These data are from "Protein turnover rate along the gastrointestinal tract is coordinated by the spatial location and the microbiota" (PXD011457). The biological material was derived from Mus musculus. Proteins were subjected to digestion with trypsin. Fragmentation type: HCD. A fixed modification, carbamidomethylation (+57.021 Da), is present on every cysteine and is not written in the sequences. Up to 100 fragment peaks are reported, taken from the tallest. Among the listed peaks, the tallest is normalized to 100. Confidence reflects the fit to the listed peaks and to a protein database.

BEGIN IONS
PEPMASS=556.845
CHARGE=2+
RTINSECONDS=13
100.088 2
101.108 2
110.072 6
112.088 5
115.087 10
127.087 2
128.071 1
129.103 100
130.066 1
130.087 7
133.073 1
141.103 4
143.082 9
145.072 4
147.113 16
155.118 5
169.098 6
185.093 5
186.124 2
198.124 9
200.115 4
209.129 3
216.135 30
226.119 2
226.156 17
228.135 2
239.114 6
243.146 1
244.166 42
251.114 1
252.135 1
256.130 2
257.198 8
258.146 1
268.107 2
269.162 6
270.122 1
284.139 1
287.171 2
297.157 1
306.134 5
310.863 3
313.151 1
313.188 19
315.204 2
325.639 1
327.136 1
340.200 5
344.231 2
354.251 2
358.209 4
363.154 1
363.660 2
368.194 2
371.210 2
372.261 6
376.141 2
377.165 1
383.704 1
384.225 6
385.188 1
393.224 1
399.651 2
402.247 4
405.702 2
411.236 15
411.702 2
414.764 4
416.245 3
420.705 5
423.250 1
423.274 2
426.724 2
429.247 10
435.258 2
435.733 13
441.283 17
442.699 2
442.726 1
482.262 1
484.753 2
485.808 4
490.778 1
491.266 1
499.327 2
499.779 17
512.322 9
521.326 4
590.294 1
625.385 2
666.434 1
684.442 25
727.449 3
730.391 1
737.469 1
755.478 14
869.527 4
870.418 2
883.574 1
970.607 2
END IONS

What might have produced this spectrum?
AASKAPSKKPK (confidence 99%)

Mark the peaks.
147.113 y1+ +K | 244.166 y2+ +P | 372.261 y3+ +K | 684.442 y6+ +PSK | 755.478 y7+ +A | 883.574 y8+ +K | 970.607 y9+ +S | 485.808 y9++ | 521.326 y10++ +A | 143.082 b2+ +AA | 358.209 b4+ +SK | 429.247 b5+ +A | 869.527 b9+ | 129.103 y1-H2O+ | 130.087 y1-NH3+ | 226.156 y2-H2O+ | 354.251 y3-H2O+ | 666.434 y6-H2O+ | 737.469 y7-H2O+ | 512.322 y10-H2O++ | 340.200 b4-H2O+ | 411.236 b5-H2O+ | 115.087 a2+ | 256.130 internal APS | 269.162 internal ASK-H2O | 287.171 internal ASK | 313.188 internal PSK | 344.231 internal SKK | 384.225 internal SKAP | 441.283 internal PSKK | 101.108 imm K

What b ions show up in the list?
b2, b4, b5 and b9.

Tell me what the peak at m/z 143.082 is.
The annotation at m/z 143.082 is b2+, which stands for the first 2 residues (AA), charge 1+.

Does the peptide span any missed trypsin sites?
After K4 and K8; 2 in total.